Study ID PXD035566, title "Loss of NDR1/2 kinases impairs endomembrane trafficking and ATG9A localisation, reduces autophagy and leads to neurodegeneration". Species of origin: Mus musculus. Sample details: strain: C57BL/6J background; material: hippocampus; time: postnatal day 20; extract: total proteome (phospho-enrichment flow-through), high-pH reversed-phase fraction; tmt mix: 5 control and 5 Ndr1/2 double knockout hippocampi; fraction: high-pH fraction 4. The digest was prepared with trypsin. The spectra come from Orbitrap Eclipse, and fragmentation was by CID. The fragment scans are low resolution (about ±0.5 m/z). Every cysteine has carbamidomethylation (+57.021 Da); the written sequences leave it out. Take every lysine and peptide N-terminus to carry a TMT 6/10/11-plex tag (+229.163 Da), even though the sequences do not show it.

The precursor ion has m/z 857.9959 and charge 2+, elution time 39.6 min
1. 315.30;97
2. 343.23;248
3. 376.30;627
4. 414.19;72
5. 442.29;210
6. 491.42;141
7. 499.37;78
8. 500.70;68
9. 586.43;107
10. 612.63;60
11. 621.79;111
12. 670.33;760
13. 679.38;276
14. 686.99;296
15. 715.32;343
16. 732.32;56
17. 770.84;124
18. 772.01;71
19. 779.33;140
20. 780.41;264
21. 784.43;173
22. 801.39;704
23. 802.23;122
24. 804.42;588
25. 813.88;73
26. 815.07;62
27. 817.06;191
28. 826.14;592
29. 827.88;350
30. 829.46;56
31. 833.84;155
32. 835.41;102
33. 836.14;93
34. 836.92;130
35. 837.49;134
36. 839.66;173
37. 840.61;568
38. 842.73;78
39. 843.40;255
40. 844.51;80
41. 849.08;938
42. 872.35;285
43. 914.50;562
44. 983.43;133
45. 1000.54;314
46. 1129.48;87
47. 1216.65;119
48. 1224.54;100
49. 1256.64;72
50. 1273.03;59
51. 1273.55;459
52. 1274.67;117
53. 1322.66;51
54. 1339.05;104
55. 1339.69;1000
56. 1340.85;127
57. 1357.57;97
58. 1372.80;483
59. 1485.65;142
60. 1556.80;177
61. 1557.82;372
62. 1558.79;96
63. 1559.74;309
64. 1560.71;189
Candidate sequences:
- LVGSEQAPGRDK, 99%
Mods: only the fixed ones
Formula: C68[13C]8H129N19[15N]2O23
Precursor mass error: -0.4 ppm
Cleavages seen: 9 of 11
Protein's organism: Mus musculus
Precursor neutral mass: 1713.977 Da
Order not fixed by the main ion series: P8-R10
Peak assignments:
1339.69,b11
849.08,precursor-H2O++
670.33,b11++
801.39,y5
376.30,y1
914.50,b7
1372.80,y11
1273.55,y10
715.32,b5
1000.54,y7
686.99,y11++
872.35,y6
843.40,b6
343.23,b1
442.29,b2
784.43,y5-NH3
1340.85,b11 iso1
802.23,y5 iso1
1216.65,y9
1274.67,y10 iso1
586.43,b4
1224.54,b10
315.30,a1
1129.48,y8
844.51,b6 iso1
499.37,b3
414.19,a2
1256.64,y10-NH3
500.70,y7++
1322.66,b11-NH3